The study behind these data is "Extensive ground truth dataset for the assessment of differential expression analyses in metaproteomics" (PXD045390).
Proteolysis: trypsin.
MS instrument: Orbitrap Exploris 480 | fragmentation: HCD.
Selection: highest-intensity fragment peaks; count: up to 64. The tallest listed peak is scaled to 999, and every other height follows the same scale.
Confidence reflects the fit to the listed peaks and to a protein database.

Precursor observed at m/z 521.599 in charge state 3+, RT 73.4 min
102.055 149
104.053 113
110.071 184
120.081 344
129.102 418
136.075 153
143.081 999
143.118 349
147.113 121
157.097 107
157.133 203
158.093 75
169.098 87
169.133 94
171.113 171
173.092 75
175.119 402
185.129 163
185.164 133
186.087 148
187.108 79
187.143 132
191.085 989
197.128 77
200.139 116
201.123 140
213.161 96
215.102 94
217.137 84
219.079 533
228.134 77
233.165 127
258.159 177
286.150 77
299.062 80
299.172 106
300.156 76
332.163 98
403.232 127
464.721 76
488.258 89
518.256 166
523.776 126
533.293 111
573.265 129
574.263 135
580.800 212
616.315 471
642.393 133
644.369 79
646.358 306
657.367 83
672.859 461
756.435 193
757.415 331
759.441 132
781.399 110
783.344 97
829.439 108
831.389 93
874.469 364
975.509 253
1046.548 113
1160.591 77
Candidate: SMLANATDIKDLDR 99%
Formula: C64H111N19O24S; Calculated monoisotopic mass: 1561.7770 Da; Explained intensity: 47%; Bonds covered: 11 of 13; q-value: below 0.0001; Precursor neutral mass: 1561.775 Da
Peaks accounted for:
y1+ 175.119
y3+ 403.232
y4+ 518.256
y5+ 646.358
y6+ 759.441
y7+ 874.469
y8+ 975.509
y8++ 488.258
y9+ 1046.548
y9++ 523.776
y10+ 1160.591
y10++ 580.800
y11++ 616.315
y12++ 672.859
b2+ 219.079
b3+ 332.163
y1-NH3+ 158.093
a2+ 191.085
int. LA-CO 157.133
int. AT 173.092
int. LA 185.129
int. AN 186.087
int. LAN 299.172
imm. M 104.053